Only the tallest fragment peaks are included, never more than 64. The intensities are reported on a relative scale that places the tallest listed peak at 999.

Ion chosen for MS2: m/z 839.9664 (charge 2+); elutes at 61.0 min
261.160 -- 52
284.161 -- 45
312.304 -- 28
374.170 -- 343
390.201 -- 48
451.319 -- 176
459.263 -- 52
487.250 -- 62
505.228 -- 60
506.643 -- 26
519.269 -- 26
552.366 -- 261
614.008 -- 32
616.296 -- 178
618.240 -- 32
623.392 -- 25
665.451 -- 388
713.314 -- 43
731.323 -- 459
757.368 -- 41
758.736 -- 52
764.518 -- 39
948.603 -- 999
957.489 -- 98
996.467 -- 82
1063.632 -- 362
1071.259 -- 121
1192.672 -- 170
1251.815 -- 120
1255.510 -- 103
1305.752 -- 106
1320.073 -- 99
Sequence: PEFLEDPSVLTK[TMTpro]
Assignment confidence: 0.99
PTMs: a TMTpro tag on K12
Theoretical neutral mass: 1677.9150 Da
Precursor error: +1.9 ppm
Intensity explained: 83%
Backbone bonds with an ion: 8 of 11
Organism: Homo sapiens
Neutral mass: 1677.918 Da
Residues the ladder does not order: P1-F3, P7-S8
What each peak is:
261.160 int FL
284.161 int PSV
374.170 b3
390.201 int EFL
451.319 y1
459.263 a4
487.250 b4
505.228 int FLED
552.366 y2
616.296 b5
665.451 y3
713.314 b6-18
731.323 b6
764.518 y4
948.603 y6
996.467 b9-18
1063.632 y7
1192.672 y8
1305.752 y9

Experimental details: The biological source of the sample is Homo sapiens. The sample: run type: fraction series; extract: whole proteome (no phospho-enrichment); tmt channels: vehicle (DMSO) or ALK inhibitor (AL1), monoculture or coculture with fibroblasts, 4 replicates each; fraction: 08. The proteins were cleaved with trypsin. Instrument for these spectra: Q Exactive.